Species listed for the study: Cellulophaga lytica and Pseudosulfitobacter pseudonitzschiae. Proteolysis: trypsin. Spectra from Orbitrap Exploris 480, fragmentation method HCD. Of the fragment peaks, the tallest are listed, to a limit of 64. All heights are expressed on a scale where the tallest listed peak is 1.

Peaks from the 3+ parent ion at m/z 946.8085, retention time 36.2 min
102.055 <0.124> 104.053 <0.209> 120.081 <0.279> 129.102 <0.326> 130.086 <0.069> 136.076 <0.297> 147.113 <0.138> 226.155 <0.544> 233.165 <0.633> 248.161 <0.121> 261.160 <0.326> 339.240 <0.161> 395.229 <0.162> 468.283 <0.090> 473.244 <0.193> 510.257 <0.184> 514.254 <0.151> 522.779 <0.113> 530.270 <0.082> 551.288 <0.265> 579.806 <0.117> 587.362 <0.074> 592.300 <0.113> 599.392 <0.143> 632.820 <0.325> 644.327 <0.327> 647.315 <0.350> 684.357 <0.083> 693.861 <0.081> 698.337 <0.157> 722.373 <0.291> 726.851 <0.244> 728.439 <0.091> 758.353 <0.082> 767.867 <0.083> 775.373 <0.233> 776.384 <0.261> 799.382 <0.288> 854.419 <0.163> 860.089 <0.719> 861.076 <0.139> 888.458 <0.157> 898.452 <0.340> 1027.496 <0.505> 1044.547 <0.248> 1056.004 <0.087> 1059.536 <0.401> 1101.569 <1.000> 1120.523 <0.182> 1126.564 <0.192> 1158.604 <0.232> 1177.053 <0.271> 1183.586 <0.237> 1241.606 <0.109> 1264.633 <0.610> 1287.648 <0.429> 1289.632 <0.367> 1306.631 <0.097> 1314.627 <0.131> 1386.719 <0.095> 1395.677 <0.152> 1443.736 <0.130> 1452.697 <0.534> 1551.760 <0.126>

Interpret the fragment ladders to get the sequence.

The precursor at m/z 946.8085 with charge 3+ has a neutral mass of 2837.404 Da.

y series (read from the C-terminus; start 19.018, water plus a proton):
y1 147.113: +128.095 = K
y2 248.161: +101.048 = T
y3 395.229: +147.068 = F
y4 510.257: +115.028 = D
y5 647.315: +137.058 = H
y6 775.373: +128.058 = Q
y7 888.458: +113.085 = L/I
y(n) 1044.547: +156.089 = a gap (could be R, or G + V, in either order)
y(n) 1101.569: +57.022 = G
y(n) 1264.633: +163.064 = Y
y(n) 1395.677: +131.044 = M
y(n) 1452.697: +57.020 = G
y(n) 1551.760: +99.063 = V
End of the y ladder to MH+: 1286.65 = a stretch of undetermined residues

b series, N-terminal residue first, counted from a proton (1.007):
b2 261.160: +260.153 = a gap (could be F + L/I, in either order)
b(n) 599.392: +338.232 = a stretch of undetermined residues
b(n) 728.439: +129.047 = E
b(n) 1059.536: +331.097 = a stretch of undetermined residues
b(n) 1158.604: +99.068 = V
b(n) 1287.648: +129.044 = E
b(n) 1386.719: +99.071 = V
b(n) 1443.736: +57.017 = G

Reading, N- to C-terminus: <260.153><338.232>E<331.097>VEVGMYG<156.089>LQHDFTK (unresolved stretches are given as masses). I and L are not distinguished.

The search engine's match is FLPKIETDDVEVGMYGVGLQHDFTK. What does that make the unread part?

260.153 Da is FL, whose residues add up to 260.152.
338.232 Da is PKI, whose residues add up to 338.232.
331.097 Da is TDD, whose residues add up to 331.102.
156.089 Da is VG, whose residues add up to 156.090.
Peptide mass: 2837.395 Da (calculated).

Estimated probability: 99%
Labelled peaks: E immonium 102.055; M immonium 104.053; F immonium 120.081; y1-H2O 129.102; y1-NH3 130.086; Y immonium 136.076; y1 147.113; internal PK 226.155; a2 233.165; y2 248.161; b2 261.160; internal LPK 339.240; y3 395.229; internal PKIE 468.283; y8++ 473.244; y4 510.257; y9++ 522.779; b9++ 530.270; y10++ 551.288; b10++ 579.806; b5 599.392; y11++ 632.820; b11++ 644.327; y5 647.315; internal PKIETD 684.357; b12++ 693.861; y12++ 698.337; b13++ 722.373; y13++ 726.851; b6 728.439; y6-NH3 758.353; y14-NH3++ 767.867; y6 775.373; y14++ 776.384; y23+++ 860.089; y7 888.458; y9 1044.547; b9 1059.536; y10 1101.569; y20++ 1120.523; b10 1158.604; y21++ 1177.053; y11 1264.633; b11 1287.648; y23++ 1289.632; b12 1386.719; y12 1395.677; b13 1443.736; y13 1452.697; y14 1551.760